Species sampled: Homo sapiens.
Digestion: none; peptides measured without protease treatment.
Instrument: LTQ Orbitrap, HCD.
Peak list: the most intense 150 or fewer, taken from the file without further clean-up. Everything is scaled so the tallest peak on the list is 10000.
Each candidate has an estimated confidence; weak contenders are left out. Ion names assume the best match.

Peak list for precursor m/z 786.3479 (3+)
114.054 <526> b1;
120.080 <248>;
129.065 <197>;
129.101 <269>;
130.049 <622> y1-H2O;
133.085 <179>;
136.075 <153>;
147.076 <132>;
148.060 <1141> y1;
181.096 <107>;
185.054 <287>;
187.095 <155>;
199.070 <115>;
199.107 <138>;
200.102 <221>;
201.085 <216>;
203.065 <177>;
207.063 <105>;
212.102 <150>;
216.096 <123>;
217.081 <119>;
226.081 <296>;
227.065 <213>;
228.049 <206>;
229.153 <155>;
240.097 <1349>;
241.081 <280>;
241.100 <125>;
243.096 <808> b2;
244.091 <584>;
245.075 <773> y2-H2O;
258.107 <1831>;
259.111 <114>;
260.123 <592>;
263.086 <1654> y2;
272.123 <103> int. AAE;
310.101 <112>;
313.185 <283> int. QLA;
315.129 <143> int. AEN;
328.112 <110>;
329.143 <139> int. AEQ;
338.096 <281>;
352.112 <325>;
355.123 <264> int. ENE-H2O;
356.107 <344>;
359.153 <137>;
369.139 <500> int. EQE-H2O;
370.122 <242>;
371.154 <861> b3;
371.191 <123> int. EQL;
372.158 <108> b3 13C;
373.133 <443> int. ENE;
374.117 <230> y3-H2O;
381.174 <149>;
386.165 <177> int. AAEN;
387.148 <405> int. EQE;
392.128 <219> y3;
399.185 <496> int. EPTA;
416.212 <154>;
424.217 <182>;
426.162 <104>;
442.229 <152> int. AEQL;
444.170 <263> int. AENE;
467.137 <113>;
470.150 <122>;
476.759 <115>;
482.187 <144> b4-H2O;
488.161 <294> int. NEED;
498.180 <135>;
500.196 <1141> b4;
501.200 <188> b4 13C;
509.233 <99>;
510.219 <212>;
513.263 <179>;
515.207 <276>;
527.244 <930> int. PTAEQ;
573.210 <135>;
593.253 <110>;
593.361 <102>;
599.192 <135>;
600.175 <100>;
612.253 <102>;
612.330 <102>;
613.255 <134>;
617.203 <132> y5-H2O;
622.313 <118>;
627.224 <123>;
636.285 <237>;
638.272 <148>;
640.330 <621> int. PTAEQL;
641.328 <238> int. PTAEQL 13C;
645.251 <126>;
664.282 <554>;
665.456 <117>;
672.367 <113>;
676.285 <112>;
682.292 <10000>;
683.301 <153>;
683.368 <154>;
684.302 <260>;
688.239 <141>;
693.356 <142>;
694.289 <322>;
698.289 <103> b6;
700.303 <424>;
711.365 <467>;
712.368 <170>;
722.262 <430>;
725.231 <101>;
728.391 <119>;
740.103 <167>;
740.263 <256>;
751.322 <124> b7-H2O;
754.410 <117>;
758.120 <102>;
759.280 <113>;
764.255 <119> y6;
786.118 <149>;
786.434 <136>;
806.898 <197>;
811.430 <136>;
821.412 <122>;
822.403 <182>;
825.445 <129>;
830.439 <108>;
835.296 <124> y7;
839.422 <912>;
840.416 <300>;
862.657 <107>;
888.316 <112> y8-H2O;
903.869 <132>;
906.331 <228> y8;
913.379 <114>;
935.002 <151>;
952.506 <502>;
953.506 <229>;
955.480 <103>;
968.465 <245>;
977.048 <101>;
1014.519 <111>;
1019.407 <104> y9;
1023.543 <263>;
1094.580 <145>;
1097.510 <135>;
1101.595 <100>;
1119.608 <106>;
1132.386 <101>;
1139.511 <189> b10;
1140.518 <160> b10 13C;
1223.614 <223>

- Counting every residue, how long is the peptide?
  21 residues long.

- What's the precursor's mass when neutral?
  Neutral mass: 2356.022 Da; formula: (m/z − 1.00728) × 3.

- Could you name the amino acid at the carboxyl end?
  Residue: glutamate (E).

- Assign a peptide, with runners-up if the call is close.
  #1 [+42.0106]-AEQEPTAEQLAQIAAENEEDE, high

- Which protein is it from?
  Rho GDP-dissociation inhibitor 1 (ARHGDIA, P52565), residues 2 to 22.

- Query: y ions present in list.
  y1, y2, y3, y6, y7, y8 and y9.